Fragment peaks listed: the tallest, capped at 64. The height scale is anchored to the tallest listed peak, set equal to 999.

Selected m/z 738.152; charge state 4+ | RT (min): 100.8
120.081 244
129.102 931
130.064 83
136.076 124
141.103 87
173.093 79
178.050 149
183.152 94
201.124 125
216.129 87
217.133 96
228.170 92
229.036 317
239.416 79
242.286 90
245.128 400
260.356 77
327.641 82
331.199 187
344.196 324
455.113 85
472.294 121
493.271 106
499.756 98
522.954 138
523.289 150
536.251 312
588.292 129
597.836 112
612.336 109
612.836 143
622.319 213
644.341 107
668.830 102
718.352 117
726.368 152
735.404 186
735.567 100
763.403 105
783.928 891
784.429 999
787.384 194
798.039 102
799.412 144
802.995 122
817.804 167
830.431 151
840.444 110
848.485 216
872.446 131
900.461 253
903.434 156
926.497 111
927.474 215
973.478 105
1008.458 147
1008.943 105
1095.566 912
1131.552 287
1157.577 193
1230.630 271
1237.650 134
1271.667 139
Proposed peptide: KEFMPPGLQELIPFVKPAPIEQEPSK
Estimated probability: 0.99
PTMs: none
Protein's organism: Homo sapiens
Order taken from the database: K1-M4, P5-G7, Q9-E10, F14-V15, I20-E21, Q22-E23, P24-K26
Annotated peaks: 120.081 immonium F | 129.102 y1-H2O | 331.199 y3 | 344.196 int(PFV) | 472.294 int(PFVK) | 499.756 y9(2+) | 522.954 y14(3+) | 523.289 y14(3+) isotope | 536.251 b4 | 588.292 y5 | 612.336 y11(2+) | 612.836 y11(2+) isotope | 622.319 int(PPGLQE) | 735.404 y13(2+) | 783.928 y14(2+) | 784.429 y14(2+) isotope | 787.384 b7 | 830.431 y7 | 900.461 b8 | 927.474 y8 | 1095.566 y10 | 1157.577 b10

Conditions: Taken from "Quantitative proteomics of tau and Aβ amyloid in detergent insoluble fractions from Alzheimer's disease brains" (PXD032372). Sample from Homo sapiens. Recorded for this sample: material: frontal cortex; clinical group: Alzheimer's disease. Digestion was done with Lys-N. The measurements used Orbitrap Eclipse as the mass spectrometer and HCD for fragmentation.